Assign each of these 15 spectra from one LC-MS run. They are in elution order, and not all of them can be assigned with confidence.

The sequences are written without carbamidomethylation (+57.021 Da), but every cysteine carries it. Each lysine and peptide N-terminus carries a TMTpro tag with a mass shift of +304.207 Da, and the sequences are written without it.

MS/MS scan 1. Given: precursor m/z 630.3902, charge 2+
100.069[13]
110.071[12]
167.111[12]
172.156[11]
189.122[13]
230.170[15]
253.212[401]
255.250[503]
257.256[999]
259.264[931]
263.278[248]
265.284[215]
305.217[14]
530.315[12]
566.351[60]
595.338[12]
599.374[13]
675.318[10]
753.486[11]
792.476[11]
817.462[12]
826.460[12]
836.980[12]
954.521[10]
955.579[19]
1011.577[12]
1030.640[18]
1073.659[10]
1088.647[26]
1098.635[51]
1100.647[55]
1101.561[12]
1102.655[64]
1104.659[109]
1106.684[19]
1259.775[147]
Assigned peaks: none
ID: unknown

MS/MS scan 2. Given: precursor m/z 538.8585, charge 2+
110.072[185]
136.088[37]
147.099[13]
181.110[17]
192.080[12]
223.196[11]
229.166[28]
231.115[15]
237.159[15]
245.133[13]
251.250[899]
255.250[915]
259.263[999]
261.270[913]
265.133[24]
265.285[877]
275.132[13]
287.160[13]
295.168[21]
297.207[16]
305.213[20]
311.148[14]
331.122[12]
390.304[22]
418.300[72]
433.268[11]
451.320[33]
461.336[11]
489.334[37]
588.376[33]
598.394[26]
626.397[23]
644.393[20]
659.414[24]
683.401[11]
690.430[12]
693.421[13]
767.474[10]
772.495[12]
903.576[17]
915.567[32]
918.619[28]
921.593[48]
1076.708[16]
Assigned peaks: none
ID: no confident match

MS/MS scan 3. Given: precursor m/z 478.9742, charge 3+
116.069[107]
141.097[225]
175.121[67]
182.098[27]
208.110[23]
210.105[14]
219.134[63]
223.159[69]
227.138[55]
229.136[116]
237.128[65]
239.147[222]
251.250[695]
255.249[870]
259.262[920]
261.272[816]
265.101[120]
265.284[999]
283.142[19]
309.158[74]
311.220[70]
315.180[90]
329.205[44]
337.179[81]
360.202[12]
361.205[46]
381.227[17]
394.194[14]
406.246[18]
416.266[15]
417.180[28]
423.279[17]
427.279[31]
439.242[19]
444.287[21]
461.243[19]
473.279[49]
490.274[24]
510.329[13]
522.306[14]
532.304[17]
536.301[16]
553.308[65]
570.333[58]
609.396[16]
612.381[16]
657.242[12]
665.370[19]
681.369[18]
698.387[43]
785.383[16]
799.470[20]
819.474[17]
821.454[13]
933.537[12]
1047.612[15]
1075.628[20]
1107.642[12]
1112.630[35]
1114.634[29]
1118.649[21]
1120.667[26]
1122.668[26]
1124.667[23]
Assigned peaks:
ion	m/z
y1	175.12
y3	416.27
y4	473.28
y5	570.33
y6	698.39
b4^2	510.33
y5-NH3	553.31
y6-NH3	681.37
ID: KQPGQLR
How sure: good, 85%
Elemental formula: C51[13C]14H113N15[15N]4O16

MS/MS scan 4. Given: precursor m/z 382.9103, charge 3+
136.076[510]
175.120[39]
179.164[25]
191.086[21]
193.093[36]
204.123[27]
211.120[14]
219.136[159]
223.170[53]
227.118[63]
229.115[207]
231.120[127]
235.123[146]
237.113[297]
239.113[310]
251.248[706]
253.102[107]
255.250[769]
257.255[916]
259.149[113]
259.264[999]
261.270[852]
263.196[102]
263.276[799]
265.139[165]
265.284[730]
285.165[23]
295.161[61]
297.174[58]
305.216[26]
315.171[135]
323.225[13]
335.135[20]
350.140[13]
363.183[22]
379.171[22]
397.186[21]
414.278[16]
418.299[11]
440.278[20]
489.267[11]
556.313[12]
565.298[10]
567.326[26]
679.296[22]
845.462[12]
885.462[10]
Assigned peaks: none
ID: unknown

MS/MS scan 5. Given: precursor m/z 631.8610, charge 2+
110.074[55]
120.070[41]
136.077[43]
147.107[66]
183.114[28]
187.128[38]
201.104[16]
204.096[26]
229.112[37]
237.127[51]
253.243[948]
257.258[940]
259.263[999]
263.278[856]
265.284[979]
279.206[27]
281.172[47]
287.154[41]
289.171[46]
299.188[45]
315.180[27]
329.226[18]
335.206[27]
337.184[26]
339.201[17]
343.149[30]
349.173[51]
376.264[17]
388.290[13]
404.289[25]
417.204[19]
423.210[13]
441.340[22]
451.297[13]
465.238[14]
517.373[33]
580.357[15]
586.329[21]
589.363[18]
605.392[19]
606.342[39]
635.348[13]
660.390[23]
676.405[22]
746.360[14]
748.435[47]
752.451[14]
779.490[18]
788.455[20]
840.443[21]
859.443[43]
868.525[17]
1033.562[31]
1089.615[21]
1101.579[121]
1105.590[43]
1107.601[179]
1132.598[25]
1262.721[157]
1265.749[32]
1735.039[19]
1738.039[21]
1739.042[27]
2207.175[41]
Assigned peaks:
ion	m/z
y6	586.33
y7	746.36
y8	859.44
b1	404.29
b2	517.37
b4	748.44
prec	1262.72
ID: VLCAVSGPR
How sure: tentative, 55%

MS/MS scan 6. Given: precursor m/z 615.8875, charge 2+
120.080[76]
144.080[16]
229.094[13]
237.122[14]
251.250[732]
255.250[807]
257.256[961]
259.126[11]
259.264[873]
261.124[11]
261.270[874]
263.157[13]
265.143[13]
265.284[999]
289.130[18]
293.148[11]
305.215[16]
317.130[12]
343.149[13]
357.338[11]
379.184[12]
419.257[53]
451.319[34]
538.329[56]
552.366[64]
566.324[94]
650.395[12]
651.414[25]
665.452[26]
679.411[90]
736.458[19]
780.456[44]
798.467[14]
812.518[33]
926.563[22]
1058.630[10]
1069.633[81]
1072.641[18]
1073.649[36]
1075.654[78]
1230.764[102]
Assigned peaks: none
ID: unassigned

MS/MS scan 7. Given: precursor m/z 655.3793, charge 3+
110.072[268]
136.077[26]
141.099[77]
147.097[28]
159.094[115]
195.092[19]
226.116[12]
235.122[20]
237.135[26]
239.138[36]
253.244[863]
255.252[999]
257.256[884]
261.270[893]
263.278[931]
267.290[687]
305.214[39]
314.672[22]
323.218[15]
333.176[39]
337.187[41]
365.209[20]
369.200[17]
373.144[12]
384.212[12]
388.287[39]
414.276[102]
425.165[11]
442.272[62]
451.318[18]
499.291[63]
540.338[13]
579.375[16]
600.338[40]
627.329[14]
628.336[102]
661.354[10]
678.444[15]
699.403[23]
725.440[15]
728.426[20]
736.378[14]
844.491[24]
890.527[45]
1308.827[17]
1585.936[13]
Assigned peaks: none
ID: unknown

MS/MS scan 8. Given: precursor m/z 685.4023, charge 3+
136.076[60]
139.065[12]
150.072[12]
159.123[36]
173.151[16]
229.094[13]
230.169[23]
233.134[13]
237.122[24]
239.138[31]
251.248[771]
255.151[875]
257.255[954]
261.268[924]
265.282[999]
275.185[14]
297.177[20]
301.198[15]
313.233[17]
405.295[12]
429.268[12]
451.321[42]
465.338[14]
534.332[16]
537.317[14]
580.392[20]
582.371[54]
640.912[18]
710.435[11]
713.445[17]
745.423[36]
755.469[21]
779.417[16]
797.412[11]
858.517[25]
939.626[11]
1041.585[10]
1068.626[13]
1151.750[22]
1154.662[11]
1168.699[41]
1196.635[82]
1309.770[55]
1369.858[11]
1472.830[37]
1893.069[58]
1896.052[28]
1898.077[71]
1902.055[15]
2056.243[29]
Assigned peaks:
ion	m/z
y1	451.32
y2	582.37
y3	745.42
y4	858.52
b4^2	534.33
b6	1309.77
b7	1472.83
Imm-Y	136.08
ID: KMAQELYMK
How sure: fair, 80%

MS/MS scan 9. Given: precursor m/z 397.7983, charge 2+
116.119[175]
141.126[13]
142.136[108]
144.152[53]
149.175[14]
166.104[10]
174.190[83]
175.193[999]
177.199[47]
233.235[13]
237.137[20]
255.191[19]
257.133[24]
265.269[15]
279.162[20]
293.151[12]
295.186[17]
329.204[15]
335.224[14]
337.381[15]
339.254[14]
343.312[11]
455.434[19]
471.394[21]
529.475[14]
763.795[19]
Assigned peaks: none
ID: unassigned

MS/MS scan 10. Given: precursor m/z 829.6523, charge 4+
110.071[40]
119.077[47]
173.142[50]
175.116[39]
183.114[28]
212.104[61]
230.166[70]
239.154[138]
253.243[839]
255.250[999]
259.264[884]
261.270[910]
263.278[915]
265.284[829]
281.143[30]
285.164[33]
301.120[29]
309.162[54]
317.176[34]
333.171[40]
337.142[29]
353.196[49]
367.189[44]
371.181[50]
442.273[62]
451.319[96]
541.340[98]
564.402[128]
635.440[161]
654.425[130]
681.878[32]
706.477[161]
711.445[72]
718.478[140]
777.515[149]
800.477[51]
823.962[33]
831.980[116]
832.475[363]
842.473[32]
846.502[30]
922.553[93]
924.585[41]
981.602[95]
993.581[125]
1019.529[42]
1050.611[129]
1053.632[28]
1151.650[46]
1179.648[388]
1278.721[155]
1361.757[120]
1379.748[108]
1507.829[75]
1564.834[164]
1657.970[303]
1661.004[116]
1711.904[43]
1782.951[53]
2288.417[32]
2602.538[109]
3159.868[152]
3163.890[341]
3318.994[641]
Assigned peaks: none
ID: no reliable match

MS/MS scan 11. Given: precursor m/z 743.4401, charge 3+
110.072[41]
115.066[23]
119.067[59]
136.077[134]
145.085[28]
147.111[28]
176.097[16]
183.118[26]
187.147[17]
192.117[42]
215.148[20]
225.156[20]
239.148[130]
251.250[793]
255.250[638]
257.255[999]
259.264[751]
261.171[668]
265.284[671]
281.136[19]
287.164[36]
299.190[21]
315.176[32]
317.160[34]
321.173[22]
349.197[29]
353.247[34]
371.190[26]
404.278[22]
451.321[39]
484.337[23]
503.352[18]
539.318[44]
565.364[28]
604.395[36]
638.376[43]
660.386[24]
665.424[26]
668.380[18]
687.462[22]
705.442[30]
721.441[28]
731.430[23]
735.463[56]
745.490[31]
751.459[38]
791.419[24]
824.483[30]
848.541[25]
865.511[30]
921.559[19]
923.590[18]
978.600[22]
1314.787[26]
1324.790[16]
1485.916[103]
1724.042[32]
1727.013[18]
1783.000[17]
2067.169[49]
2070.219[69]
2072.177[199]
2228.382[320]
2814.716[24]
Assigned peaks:
ion	m/z
y11^2	731.43
b1	404.28
b2	503.35
b3	604.40
b5	824.48
Imm-Y	136.08
ID: VVTYGMANLLTGPKR
How sure: tentative, 45%

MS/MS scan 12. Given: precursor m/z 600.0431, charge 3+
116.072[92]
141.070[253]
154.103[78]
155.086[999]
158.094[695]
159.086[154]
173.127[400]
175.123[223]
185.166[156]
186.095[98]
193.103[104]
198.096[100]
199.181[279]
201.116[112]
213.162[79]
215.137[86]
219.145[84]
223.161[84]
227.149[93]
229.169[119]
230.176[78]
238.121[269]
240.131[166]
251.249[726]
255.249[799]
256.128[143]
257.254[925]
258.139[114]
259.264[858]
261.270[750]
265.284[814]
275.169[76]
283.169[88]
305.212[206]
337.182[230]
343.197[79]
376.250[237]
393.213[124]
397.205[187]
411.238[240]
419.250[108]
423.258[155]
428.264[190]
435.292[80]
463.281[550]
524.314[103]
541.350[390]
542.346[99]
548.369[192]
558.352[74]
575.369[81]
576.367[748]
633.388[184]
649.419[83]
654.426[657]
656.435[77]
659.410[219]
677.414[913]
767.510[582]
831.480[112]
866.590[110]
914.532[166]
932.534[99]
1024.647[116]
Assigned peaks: none
ID: unassigned

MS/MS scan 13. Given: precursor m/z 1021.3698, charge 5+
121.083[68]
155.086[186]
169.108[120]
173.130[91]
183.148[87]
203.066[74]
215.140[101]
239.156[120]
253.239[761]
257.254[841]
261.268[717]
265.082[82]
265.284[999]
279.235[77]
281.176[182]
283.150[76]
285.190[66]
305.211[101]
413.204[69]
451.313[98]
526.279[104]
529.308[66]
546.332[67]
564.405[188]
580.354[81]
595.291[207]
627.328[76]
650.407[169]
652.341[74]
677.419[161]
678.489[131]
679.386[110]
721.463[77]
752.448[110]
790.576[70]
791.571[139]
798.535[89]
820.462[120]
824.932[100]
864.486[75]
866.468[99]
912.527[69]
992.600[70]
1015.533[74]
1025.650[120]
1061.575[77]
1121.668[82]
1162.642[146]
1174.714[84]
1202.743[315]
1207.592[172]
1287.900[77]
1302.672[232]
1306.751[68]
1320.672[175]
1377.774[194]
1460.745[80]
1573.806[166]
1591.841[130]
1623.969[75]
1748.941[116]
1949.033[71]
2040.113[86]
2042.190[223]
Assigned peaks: none
ID: unidentified

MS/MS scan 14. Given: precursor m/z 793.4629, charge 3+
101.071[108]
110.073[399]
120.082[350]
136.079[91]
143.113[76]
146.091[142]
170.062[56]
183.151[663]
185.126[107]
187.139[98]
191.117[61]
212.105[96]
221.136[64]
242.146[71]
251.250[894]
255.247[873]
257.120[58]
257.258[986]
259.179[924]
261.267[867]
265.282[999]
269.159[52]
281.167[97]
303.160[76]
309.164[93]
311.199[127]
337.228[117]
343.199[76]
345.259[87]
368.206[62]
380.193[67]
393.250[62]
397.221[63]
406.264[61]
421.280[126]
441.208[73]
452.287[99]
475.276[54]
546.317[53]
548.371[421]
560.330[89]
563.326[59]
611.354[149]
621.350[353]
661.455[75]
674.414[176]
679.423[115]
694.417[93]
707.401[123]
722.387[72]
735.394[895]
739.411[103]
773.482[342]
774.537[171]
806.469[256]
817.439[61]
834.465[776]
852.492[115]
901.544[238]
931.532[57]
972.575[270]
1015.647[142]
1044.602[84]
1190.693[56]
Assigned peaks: none
ID: none found

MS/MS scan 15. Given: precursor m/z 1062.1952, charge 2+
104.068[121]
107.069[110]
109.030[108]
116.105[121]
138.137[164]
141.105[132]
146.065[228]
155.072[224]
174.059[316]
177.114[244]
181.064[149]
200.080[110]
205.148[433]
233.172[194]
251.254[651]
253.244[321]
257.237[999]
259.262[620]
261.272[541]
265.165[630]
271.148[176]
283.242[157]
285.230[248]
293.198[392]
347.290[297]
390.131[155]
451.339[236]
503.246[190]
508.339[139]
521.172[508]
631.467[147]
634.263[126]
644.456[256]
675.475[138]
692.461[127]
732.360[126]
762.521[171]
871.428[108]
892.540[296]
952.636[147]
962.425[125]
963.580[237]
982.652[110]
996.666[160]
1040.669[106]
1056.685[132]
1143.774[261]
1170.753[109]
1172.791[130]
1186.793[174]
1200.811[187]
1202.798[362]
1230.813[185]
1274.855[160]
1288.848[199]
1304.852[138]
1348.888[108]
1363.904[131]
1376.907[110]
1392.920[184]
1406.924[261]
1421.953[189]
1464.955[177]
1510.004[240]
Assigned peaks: none
ID: no confident match

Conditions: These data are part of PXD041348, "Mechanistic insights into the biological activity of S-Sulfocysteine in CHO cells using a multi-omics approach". The biological material was derived from Cricetulus griseus. The protein sample was treated with trypsin for digestion. Measurements were performed with timsTOF Pro as the instrument.